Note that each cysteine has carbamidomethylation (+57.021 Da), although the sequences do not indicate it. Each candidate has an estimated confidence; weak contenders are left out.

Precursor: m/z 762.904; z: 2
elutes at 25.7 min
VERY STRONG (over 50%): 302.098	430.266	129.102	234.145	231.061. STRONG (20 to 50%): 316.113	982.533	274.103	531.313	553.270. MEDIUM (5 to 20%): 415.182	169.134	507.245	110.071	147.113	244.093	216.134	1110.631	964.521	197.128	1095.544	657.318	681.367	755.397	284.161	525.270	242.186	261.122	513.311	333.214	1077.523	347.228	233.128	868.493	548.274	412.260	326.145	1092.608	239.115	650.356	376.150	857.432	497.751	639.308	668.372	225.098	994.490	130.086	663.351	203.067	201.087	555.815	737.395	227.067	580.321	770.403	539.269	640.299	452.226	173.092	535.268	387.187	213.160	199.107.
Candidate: DDALKNLSHTPVSK (prob. 0.99)
Mods: none
Chemical formula: C65H109N19O23
Bond coverage: 12 of 13
Order taken from the database: none
Fragment assignments: 147.11 [y1] | 234.15 [y2] | 333.21 [y3] | 430.27 [y4] | 531.31 [y5] | 668.37 [y6] | 755.40 [y7] | 868.49 [y8] | 982.53 [y9] | 1110.63 [y10] | 555.82 [y10²⁺] | 231.06 [b2] | 302.10 [b3] | 415.18 [b4] | 657.32 [b6] | 770.40 [b7] | 857.43 [b8] | 994.49 [b9] | 497.75 [b9²⁺] | 1095.54 [b10] | 548.27 [b10²⁺] | 129.10 [y1-H2O] | 130.09 [y1-NH3] | 216.13 [y2-H2O] | 412.26 [y4-H2O] | 650.36 [y6-H2O] | 737.40 [y7-H2O] | 964.52 [y9-H2O] | 1092.61 [y10-H2O] | 525.27 [b5-H2O] | 639.31 [b6-H2O] | 640.30 [b6-NH3] | 1077.52 [b10-H2O] | 539.27 [b10-H2O²⁺] | 203.07 [a2] | 274.10 [a3] | 387.19 [a4] | 169.13 [int(PV-CO)] | 197.13 [int(PV)] | 199.11 [int(TP)] | 225.10 [int(SH)] | 239.12 [int(HT)] | 242.19 [int(LK)] | 284.16 [int(PVS)] | 326.15 [int(SHT)] | 452.23 [int(NLSH)] | 110.07 [imm. H]

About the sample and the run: The sample: run type: standard. Tandem mass spectra were obtained by HCD. The peptides are synthetic standards.